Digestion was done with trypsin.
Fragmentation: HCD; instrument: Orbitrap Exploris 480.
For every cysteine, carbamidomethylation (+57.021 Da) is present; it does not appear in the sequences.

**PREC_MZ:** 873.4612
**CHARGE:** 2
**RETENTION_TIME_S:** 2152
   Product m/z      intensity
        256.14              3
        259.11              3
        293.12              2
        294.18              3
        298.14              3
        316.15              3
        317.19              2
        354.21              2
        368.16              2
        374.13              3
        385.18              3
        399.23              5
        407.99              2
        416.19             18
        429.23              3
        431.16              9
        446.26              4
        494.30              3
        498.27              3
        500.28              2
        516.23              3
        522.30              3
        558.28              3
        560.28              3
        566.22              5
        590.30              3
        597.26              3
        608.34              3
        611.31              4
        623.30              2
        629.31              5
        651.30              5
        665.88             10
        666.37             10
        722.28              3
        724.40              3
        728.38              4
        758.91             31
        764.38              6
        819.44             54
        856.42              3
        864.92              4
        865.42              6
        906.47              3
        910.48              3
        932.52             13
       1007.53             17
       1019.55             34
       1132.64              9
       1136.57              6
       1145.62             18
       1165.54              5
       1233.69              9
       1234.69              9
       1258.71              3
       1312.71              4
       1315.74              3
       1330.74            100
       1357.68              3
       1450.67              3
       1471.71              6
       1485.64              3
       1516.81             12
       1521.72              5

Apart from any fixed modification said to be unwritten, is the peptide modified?
Negative.

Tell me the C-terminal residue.
Arginine, symbol R.

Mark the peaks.
- 522.30: y4
- 819.44: y7
- 932.52: y8
- 1019.55: y9
- 1132.64: y10
- 1233.69: y11
- 1330.74: y12
- 665.88: y12 2+
- 1516.81: y13
- 758.91: y13 2+
- 416.19: b3
- 608.34: y11-H2O 2+
- 1312.71: y12-H2O
- 597.26: b5-NH3
- 910.48: b8-NH3
- 1007.53: b9-NH3
- 298.14: internal PAE
- 399.23: internal PTLS
- 498.27: internal WPTL
- 666.37: y12 2+ M+1
- 1234.69: y11 M+1

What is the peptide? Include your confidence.
TQWPTLSLPAETFVR
Certainty: 99%

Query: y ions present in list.
y4, y7, y8, y9, y10, y11, y12 and y13.

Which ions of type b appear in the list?
b3.

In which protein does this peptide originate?
DNA-binding regulatory protein (MXAN_1709, Q1DBL3), residues 45 to 59.

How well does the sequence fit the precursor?
m/z (calc) = 873.4647; error = -4.0 ppm.